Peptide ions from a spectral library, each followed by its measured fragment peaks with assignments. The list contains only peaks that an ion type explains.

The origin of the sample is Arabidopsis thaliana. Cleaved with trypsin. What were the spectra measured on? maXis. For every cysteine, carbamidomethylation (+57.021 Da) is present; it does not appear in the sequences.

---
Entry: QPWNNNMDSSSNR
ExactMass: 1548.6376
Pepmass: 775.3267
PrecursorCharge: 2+
ms2:
  376.194: 8  # y3
  463.228: 18  # y4
  550.256: 33  # y5
  665.284: 31  # y6
  754.336: 7  # b6
  766.320: 100  # precursor-H2O++
  910.370: 10  # y8
  983.370: 4  # b8-NH3
  1024.417: 11  # y9
  1138.471: 7  # y10
Probability: 99%